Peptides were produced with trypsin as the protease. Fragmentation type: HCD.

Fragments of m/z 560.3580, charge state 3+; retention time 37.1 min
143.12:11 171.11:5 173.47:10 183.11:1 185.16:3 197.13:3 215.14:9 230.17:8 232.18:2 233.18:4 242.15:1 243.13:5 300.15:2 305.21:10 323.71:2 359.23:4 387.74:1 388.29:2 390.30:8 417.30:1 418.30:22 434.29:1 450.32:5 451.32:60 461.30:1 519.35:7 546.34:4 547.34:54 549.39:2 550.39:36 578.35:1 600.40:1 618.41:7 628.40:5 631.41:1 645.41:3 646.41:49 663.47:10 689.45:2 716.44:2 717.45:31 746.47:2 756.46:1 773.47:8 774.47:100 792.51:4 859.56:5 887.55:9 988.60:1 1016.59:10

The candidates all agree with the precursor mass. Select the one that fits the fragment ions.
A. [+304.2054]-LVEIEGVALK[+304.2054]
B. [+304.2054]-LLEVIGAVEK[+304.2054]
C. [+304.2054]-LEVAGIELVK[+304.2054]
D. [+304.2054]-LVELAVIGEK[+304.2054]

Option: C; peptide: [+304.2054]-LEVAGIELVK[+304.2054].

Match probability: 99%
Ion assignments: 143.12 = int VA-CO, 171.11 = int VA, 215.14 = int IE-CO, 242.15 = int AGI, 243.13 = int IE, 300.15 = int EVA, 305.21 = cleaved tag, 390.30 = a1, 418.30 = b1, 434.29 = y1-NH3, 451.32 = y1, 519.35 = a2, 547.34 = b2, 550.39 = y2, 618.41 = a3, 628.40 = b3-H2O, 646.41 = b3, 663.47 = y3, 689.45 = a4, 717.45 = b4, 746.47 = a5, 756.46 = b5-H2O, 774.47 = b5, 792.51 = y4, 859.56 = a6, 887.55 = b6, 988.60 = a7, 1016.59 = b7